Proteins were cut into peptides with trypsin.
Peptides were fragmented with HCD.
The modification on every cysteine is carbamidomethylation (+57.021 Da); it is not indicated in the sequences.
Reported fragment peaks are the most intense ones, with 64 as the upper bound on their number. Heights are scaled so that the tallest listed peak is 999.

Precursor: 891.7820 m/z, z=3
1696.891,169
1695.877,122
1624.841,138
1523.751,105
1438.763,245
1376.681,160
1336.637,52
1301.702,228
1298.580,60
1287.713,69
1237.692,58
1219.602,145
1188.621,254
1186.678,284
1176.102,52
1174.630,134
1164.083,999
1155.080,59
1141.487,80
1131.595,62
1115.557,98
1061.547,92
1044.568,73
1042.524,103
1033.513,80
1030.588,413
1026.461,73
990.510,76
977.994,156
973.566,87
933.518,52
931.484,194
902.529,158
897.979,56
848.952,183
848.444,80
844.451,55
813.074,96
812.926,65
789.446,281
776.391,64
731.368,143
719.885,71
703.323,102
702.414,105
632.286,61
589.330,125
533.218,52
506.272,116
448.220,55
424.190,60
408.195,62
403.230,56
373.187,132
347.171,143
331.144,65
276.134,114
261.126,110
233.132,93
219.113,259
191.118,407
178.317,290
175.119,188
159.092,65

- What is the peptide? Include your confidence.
  1) AFQPFQCVAWHDGVGALSLSVIDR (prob. 0.99)

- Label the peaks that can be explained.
  m/z 159.092: imm W
m/z 175.119: y1
m/z 191.118: a2
m/z 219.113: b2
m/z 276.134: internal-FQ
m/z 331.144: internal-CVA
m/z 347.171: b3
m/z 373.187: internal-FQP
m/z 403.230: y3
m/z 533.218: internal-PFQC
m/z 589.330: y5
m/z 632.286: internal-PFQCV
m/z 702.414: y6
m/z 703.323: internal-PFQCVA
m/z 719.885: y14^2
m/z 776.391: y21^3
m/z 789.446: y7
m/z 812.926: y15^2
m/z 848.444: y16^2
m/z 897.979: y17^2
m/z 902.529: y8
m/z 973.566: y9
m/z 977.994: y18^2
m/z 1030.588: y10
m/z 1033.513: y19-NH3^2
m/z 1115.557: y20^2
m/z 1155.080: y21-H2O^2
m/z 1164.083: y21^2
m/z 1186.678: y12
m/z 1219.602: y22-NH3^2
m/z 1301.702: y13
m/z 1438.763: y14
m/z 1624.841: y15
m/z 1695.877: y16
m/z 1696.891: y16+i